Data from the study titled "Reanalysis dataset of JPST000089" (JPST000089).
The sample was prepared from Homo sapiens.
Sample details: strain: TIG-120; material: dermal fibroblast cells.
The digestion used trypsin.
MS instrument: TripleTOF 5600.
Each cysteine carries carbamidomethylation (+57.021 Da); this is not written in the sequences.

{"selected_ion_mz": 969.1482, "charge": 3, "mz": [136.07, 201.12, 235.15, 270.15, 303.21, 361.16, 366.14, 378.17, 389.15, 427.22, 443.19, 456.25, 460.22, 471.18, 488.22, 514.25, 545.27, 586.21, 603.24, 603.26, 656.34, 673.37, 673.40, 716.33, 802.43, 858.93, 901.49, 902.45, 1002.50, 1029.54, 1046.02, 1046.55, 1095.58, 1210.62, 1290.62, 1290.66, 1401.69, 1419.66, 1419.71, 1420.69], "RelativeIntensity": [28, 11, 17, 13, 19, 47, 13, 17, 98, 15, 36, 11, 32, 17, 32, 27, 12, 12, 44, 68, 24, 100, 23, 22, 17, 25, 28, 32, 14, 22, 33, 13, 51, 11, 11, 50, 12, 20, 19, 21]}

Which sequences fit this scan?
(pyro)-QNYVDLVSSLSPSLESSSQVEPGTDRK (0.99)

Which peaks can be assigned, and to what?
303.21 -> y2, 673.37 -> y6, 901.49 -> y8, 1029.54 -> y9, 1290.62 -> y12, 1419.66 -> y13, 858.93 -> y16++, 902.45 -> y17++, 1002.50 -> y19++, 1046.02 -> y20++, 389.15 -> b3, 488.22 -> b4, 603.24 -> b5, 716.33 -> b6, 656.34 -> y6-NH3, 1401.69 -> y13-H2O, 471.18 -> b4-NH3, 586.21 -> b5-NH3, 361.16 -> a3, 460.22 -> a4, 378.17 -> YVD internal, 514.25 -> PSLES internal